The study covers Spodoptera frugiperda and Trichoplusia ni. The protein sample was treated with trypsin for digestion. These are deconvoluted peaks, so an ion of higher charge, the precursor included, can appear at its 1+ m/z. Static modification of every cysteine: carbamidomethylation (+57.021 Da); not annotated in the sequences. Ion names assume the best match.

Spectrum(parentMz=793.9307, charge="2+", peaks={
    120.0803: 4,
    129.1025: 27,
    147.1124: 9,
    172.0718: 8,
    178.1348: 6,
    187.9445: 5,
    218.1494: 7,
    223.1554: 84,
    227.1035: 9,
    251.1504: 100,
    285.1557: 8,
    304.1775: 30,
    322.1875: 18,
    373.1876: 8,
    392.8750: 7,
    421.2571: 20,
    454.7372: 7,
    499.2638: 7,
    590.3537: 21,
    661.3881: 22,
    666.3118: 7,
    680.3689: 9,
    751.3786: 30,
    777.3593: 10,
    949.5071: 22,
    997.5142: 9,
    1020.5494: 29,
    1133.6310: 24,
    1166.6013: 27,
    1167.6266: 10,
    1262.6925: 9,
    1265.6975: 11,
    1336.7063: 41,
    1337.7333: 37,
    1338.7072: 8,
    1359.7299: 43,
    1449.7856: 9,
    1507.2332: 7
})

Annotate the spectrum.
ion	m/z
b2	251.1504
a2	223.1554
y14	1336.7063
b3-H2O	304.1775
y12	1166.6013
y1-H2O	129.1025
y7	661.3881
y6	590.3537
b4	421.2571
b3	322.1875
y13	1265.6975
y1	147.1124
b10	997.5142
y15	1449.7856
b10^2	499.2638
y2	218.1494
b9-H2O^2	454.7372
immonium F	120.0803

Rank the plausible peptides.
#1 HLAVGDFSVAASTLAK (99%)

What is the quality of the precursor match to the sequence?
The error is +0.3 ppm relative to the theoretical m/z of 793.9305.

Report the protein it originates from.
Nuclear autoantigenic sperm protein (LOC113494711, A0A7E5VL75, Trichoplusia ni), residues 22 to 37.